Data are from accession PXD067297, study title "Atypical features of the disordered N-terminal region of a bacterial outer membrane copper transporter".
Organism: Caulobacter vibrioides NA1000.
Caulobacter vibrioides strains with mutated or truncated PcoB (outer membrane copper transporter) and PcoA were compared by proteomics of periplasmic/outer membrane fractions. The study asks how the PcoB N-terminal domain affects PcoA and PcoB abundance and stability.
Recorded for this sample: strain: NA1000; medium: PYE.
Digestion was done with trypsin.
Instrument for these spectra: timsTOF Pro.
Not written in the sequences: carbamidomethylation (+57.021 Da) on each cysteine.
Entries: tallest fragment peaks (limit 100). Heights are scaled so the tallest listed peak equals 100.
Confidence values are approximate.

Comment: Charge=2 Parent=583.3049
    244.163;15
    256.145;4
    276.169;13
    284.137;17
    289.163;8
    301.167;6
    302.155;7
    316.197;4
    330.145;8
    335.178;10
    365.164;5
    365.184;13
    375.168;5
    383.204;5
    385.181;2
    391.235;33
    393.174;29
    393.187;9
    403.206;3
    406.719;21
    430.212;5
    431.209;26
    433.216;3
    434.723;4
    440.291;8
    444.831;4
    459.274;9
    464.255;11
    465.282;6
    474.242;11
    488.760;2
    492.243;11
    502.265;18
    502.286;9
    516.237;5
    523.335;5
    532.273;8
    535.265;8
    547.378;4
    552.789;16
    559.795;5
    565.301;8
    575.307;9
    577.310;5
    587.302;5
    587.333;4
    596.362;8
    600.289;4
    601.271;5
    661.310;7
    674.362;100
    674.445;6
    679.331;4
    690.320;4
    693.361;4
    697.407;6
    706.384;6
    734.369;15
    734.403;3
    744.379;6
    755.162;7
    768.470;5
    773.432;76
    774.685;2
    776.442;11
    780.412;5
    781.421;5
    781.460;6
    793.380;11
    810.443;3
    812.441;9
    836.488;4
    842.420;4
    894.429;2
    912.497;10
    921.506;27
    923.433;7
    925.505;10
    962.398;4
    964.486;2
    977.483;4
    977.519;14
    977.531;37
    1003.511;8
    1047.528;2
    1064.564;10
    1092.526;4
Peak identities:
y2: 244.163
y3: 391.235
y4: 577.310
y5: 674.362
y6: 773.432
y8: 977.519
y9: 1064.564
b4: 393.174
b5: 492.243
y9-17: 1047.528
b4-18: 375.168
internal VPW: 383.204
Proposed sequence: TSGFVPWFPK
Conf.: 99%
Modified residues: none | Monoisotopic mass: 1164.5968 Da | Share of listed intensity explained: 34% | Cleavages seen: 7 of 9 | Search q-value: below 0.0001 | Protein match: Steroid 5-alpha reductase family enzyme (CCNA_03208, A0A0H3CCJ1) | Position in protein: 299-308 | Taxon: Caulobacter vibrioides | Measured neutral mass: 1164.595 Da | Residues whose order the peaks leave open: G3-F4, P9-K10